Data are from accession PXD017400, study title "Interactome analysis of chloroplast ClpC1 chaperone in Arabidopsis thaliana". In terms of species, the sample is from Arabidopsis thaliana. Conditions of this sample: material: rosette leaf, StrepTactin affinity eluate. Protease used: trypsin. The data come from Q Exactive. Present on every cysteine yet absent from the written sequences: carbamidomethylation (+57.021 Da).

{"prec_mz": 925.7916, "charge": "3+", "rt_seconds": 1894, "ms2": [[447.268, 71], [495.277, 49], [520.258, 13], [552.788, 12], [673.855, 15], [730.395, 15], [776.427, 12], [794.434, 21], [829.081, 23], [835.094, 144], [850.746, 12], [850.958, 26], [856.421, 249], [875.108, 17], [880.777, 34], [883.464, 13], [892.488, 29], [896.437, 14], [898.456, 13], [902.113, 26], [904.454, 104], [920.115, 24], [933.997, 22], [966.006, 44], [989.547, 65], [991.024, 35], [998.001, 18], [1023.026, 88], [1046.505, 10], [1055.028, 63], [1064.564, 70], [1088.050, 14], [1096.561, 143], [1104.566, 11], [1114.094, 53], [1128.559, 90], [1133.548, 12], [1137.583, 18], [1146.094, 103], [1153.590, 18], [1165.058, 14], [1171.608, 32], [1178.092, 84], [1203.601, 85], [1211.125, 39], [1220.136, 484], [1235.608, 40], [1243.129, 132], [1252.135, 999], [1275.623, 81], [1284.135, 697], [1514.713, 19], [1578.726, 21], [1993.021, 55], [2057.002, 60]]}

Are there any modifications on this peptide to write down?
Yes: oxidation on M8 and oxidation on M9.

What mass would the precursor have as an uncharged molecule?
Taking the proton mass 1.00728 off the m/z and then multiplying by 3 gives 2774.353 Da.

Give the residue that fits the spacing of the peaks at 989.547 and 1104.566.
The step is 115.019; aspartate (D) has residue mass 115.027 and matches it.

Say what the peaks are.
- y4, 447.268
- y7 +LTD, 776.427
- y9 +GR, 989.547
- y9++, 495.277
- y10 +D, 1104.566
- y10++, 552.788
- y12++ +LE, 673.855
- y13++ +I, 730.395
- y14++ +Q, 794.434
- y15++ +L, 850.958
- y17++ +M[Oxidation]M[Oxidation], 998.001
- y18++ +N, 1055.028
- y19++ +F, 1128.559
- y20++ +V, 1178.092
- y21++ +D, 1235.608
- y22++ +P, 1284.135
- y22+++, 856.421
- y23+++ +H, 902.113
- b5, 520.258
- b20++, 1165.058
- y17-CH4SO++, 966.006
- y18-CH4SO++, 1023.026
- y18-NH3++, 1046.505
- y19-CH4SO++, 1096.561
- y20-CH4SO++, 1146.094
- y21-CH4SO++, 1203.601
- y22-CH4SO++, 1252.135
- y22-NH3++, 1275.623
- prec-CH4SO+++, 904.454
- prec-NH3+++, 920.115

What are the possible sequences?
AHPDVFNM[Oxidation]M[Oxidation]LQILEDGRLTDSKGR
Estimated confidence: 0.99
Not ruled out: none found